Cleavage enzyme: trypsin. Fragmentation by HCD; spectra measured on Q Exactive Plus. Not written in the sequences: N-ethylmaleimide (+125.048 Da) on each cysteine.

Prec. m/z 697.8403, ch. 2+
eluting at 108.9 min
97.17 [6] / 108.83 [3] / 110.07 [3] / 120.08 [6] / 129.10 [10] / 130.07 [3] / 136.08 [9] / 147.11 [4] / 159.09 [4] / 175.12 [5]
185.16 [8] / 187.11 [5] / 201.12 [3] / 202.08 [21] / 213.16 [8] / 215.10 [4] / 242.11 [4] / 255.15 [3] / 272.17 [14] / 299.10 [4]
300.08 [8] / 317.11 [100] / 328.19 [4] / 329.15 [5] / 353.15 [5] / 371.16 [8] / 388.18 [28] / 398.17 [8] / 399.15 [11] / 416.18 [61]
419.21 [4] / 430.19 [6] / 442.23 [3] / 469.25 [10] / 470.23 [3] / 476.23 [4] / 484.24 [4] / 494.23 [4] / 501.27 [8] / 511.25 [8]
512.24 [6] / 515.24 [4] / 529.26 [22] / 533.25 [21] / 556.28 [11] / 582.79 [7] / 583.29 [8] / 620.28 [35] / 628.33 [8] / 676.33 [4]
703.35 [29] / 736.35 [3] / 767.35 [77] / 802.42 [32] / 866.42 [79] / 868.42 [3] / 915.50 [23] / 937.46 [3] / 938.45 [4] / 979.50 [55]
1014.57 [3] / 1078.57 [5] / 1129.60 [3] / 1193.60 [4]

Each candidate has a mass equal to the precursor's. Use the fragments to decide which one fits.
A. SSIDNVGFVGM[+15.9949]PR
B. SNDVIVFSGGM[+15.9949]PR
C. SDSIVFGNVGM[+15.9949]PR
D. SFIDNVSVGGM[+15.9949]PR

Which one? B, SNDVIVFSGGM[+15.9949]PR. Matched b and y ions per candidate: 4 for A, 16 for B, 4 for C and 6 for D.

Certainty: 99%
Peaks accounted for: b3+ (317.11) | y8+ (866.42) | y7+ (767.35) | b4+ (416.18) | y9+ (979.50) | y6+ (620.28) | y8-CH4SO+ (802.42) | y7-CH4SO+ (703.35) | a4+ (388.18) | y9-CH4SO+ (915.50) | b5+ (529.26) | b2+ (202.08) | y5+ (533.25) | y2+ (272.17) | b4-NH3+ (399.15) | y6-CH4SO+ (556.28) | y5-CH4SO+ (469.25) | int VI (213.16) | b4-H2O+ (398.17) | a5+ (501.27) | int VI-CO (185.16) | b6+ (628.33) | b3-NH3+ (300.08) | b5-H2O+ (511.25) | immonium F (120.08) | b5-NH3+ (512.24) | y10+ (1078.57) | int DV-CO (187.11) | int NDV (329.15) | y1+ (175.12) | int DVI (328.19) | b3-H2O+ (299.10) | y3+ (419.21) | int DV (215.10) | y4+ (476.23) | y11+ (1193.60) | y10-CH4SO+ (1014.57) | y11-CH4SO+ (1129.60) | int NDVI (442.23) | y2-NH3+ (255.15)